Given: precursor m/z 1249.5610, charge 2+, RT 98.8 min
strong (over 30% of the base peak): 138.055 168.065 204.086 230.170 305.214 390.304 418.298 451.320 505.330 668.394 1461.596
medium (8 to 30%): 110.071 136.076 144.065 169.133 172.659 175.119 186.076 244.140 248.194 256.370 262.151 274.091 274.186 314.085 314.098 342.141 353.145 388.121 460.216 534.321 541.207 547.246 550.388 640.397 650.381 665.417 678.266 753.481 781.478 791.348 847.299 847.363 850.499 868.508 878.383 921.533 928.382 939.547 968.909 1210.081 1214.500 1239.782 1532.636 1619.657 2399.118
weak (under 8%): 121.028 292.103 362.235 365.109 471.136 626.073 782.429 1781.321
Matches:
#1 (+304.21)-LSYLSAPGSEYSMYST(+79.97)DSR (prob. 0.60)
#2 (+304.21)-LSYLSAPGSEYSMYSTDS(+79.97)R (prob. 0.25)
#3 (+304.21)-LSYLSAPGSEYSMYS(+79.97)TDSR (prob. 0.15)
The fragments leave the site open.
Organism: Mus musculus
Marked peaks (best match): 136.076 is imm. Y, 175.119 is y1, 244.140 is y2-18, 262.151 is y2, 305.214 is cleaved tag, 390.304 is a1, 418.298 is b1, 460.216 is y4-98, 505.330 is b2, 547.246 is y5-98, 640.397 is a3, 650.381 is b3-18, 668.394 is b3, 753.481 is a4, 781.478 is b4, 850.499 is b5-18, 868.508 is b5, 921.533 is b6-18, 928.382 is y8-98, 939.547 is b6, 1461.596 is y13-98, 1532.636 is y14-98, 1619.657 is y15-98

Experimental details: The sample was sourced from Mus musculus. The sample: material: chondrocytes; extract: phosphopeptide enriched (Fe-NTA); fraction: 04. Digest: trypsin. Data acquired on Orbitrap Fusion Lumos.